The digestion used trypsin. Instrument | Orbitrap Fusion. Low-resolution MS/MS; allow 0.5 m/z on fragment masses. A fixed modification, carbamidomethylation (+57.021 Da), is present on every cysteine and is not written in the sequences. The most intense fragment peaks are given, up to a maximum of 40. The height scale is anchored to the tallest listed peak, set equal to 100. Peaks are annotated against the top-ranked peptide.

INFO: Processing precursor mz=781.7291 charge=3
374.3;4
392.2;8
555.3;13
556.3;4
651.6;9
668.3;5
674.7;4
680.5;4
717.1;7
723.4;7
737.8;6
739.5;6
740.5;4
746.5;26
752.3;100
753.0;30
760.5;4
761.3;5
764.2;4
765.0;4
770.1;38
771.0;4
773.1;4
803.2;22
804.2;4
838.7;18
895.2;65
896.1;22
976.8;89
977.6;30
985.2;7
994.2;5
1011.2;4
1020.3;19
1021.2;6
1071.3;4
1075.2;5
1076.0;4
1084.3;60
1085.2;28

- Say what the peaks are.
  y4-H2O: 374.3
y4: 392.2
y5: 555.3
y5 isotope: 556.3
b17^3: 651.6
y6: 668.3
y7: 739.5
y7 isotope: 740.5
b13^2: 746.5
b20^3: 752.3
b14^2: 803.2
b15^2: 838.7
b16^2: 895.2
b17^2: 976.8
y18^2: 994.2
b18^2: 1020.3
b19^2: 1084.3

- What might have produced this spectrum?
    DKLPEDVTLDHLDIALYSQSA (prob. 99%)

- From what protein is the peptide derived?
  Fur family transcriptional regulator (B2M23_10235, A0A0U3G785), residues 119 to 139.

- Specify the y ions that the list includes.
  y4, y5, y6, y7 and y18.

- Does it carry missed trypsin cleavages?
  1, after K2.